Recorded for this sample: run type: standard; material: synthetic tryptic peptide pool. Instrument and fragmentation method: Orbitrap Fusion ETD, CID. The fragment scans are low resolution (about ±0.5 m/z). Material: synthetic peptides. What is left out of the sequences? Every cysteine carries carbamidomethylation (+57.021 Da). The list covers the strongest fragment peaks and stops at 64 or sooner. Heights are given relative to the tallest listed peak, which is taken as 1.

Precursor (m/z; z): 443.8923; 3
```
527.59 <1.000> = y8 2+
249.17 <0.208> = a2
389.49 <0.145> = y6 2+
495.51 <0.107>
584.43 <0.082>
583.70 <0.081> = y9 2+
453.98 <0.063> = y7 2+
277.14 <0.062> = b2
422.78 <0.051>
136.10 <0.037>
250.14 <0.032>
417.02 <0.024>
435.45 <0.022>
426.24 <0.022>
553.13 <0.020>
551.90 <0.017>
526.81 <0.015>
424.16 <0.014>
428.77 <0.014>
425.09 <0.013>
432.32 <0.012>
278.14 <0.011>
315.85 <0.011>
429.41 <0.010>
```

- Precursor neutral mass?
  The calculation (m/z − 1.00728) × 3 returns 1328.655 Da.

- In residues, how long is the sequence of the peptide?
  10 amino acid residues.

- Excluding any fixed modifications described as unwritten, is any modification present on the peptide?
  Yes, it is modified: oxidation on M3.

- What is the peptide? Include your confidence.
  YIM[Oxidation]EFRVAER, probability 99%

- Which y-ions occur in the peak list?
  y6, y7, y8 and y9.

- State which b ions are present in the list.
  b2.

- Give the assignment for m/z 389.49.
  The signal at m/z 389.49 is annotated y6 2+: the last 6 residues (FRVAER), charge 2+.